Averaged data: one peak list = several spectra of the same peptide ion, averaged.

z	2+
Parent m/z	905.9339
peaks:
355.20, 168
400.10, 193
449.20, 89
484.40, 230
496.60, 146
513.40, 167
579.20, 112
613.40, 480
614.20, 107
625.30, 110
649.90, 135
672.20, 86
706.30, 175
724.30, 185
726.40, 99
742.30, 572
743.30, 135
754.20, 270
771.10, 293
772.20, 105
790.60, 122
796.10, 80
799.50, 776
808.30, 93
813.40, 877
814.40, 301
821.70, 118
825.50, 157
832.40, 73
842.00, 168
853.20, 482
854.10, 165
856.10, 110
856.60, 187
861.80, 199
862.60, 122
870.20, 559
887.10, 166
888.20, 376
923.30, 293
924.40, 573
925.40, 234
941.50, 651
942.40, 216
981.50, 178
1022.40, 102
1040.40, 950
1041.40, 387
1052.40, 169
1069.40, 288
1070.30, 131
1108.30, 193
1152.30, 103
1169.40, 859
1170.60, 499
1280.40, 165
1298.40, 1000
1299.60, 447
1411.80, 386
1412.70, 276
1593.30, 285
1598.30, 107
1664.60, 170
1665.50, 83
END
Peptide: VNWLEEVQAEEEHAK 99%
PTMs: none
Chemical formula: C79H119N21O28
Theoretical neutral mass: 1809.8533 Da
Backbone bonds with an ion: 13 of 14
Order not fixed by the main ion series: H13-A14
Matched peaks:
mz,ion
355.20,y3
484.40,y4
613.40,y5
742.30,y6
813.40,y7
941.50,y8
1040.40,y9
1169.40,y10
1298.40,y11
649.90,y11²⁺
1411.80,y12
706.30,y12²⁺
799.50,y13²⁺
856.60,y14²⁺
400.10,b3
513.40,b4
771.10,b6
870.20,b7
1069.40,b9
1664.60,b14
724.30,y6-H2O
796.10,y7-NH3
923.30,y8-H2O
1022.40,y9-H2O
1280.40,y11-H2O
625.30,b5-NH3
754.20,b6-NH3
981.50,b8-NH3
1052.40,b9-NH3
772.20,b6 13C
814.40,y7 13C
942.40,y8 13C
1041.40,y9 13C
1070.30,b9 13C
1170.60,y10 13C
1299.60,y11 13C
1412.70,y12 13C
1665.50,b14 13C

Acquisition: Organism(s): Schizosaccharomyces pombe. Ions fragmented via CID. Fragment masses are of low resolution, good to about 0.5 m/z.